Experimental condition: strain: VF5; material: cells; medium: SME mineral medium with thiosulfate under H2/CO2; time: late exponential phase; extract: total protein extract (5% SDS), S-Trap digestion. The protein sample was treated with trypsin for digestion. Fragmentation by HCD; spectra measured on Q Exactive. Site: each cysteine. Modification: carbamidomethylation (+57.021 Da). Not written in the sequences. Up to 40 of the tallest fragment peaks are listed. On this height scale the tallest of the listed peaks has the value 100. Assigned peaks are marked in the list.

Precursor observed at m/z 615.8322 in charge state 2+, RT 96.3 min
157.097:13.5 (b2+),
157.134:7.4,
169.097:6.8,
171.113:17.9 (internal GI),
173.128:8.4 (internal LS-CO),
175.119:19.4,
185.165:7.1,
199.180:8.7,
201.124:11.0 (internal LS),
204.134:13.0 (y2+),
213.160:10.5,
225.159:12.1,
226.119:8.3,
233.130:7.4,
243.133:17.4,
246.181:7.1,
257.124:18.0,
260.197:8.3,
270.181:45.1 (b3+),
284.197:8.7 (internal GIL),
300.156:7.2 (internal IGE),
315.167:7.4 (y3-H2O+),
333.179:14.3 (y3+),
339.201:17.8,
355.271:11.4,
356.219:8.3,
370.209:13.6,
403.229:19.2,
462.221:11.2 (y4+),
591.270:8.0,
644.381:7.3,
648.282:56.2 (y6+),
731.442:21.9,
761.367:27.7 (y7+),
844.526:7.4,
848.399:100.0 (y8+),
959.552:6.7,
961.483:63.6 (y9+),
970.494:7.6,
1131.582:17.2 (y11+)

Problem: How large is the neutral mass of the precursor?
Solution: (m/z − 1.00728) × 2 = 1229.650 Da.

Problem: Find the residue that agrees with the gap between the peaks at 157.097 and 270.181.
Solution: The difference is 113.084, which corresponds to leucine or isoleucine (L/I), residue mass 113.084.

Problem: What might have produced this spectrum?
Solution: {"VGILSIGEEEGK": "secure, 99%"}

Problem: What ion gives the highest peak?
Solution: The annotation at m/z 848.399 is y8+, which stands for the last 8 residues (SIGEEEGK), charge 1+.

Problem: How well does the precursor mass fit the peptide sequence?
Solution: The error is -0.4 ppm, given a calculated m/z of 615.8324.

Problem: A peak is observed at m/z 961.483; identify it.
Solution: The annotation at m/z 961.483 is y9+, which stands for the last 9 residues (LSIGEEEGK), charge 1+.

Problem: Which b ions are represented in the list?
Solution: b2 and b3.